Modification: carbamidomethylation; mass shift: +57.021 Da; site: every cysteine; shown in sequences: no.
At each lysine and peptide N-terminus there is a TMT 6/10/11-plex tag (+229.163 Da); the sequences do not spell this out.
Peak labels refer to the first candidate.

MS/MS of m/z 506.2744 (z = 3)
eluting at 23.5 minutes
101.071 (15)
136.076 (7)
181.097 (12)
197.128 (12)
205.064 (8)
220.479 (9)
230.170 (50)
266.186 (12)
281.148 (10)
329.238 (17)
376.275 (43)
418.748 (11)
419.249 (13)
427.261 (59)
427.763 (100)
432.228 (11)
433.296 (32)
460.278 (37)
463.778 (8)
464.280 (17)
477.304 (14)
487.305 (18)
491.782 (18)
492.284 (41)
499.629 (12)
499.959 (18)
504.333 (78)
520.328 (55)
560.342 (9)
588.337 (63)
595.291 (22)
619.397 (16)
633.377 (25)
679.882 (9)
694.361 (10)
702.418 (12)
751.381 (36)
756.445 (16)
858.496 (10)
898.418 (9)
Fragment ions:
520.328: y3
230.170: intact tag
376.275: y1
751.381: b5
433.296: y2
595.291: b3
619.397: y4
432.228: b2
694.361: b4
898.418: b6
136.076: immonium Y
Matches:
#1 SDYVGM[Oxidation]VSGK (confident)
Precursor mass error: +0.3 ppm
Intensity explained: 30%
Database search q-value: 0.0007
Organism: Oceanidesulfovibrio marinus

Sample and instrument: Sample source (organism): Oceanidesulfovibrio marinus. The sample: run type: fraction series; strain: CS1; material: cells. The proteins had been digested by trypsin. Measured on Q Exactive Plus (HCD).